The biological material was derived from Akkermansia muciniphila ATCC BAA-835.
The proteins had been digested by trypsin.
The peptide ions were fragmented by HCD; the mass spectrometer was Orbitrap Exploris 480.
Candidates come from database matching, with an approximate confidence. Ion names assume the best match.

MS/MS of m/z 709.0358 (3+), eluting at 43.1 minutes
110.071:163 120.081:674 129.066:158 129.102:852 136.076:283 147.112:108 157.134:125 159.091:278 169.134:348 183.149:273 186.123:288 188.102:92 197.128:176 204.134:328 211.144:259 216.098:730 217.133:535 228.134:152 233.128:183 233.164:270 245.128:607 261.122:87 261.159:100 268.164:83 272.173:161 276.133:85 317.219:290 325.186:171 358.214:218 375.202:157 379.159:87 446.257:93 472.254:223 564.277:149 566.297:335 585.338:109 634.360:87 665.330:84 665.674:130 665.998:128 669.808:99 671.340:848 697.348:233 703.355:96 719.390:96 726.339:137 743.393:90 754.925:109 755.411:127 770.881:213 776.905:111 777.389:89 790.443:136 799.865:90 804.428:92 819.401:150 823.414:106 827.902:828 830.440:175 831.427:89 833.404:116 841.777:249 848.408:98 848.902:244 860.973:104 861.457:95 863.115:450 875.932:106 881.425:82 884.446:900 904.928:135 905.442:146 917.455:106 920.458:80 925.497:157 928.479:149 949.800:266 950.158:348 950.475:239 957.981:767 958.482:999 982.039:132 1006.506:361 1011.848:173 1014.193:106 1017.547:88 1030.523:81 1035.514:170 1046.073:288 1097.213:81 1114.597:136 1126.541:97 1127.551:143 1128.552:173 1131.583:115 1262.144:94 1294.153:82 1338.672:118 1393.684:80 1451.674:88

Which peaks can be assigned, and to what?
y1+	147.112
y2+	204.134
y3+	317.219
y4+	446.257
y10+	1131.583
y10++	566.297
y12+	1393.684
y12++	697.348
y13++	770.881
y14++	827.902
y15++	884.446
y16++	957.981
y17++	1006.506
y17+++	671.340
b2+	211.144
b3+	358.214
b5+	585.338
y1-H2O+	129.102
y2-H2O+	186.123
y14-NH3++	819.401
y15-NH3++	875.932
b7-H2O+	861.457
a2+	183.149
prec-NH3+++	703.355
internal-FIN	375.202
internal-PFIN	472.254
imm(H)	110.071
imm(F)	120.081
y16++ isotope	958.482

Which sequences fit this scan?
IPFINFFDGFRTSHEIGK (0.99)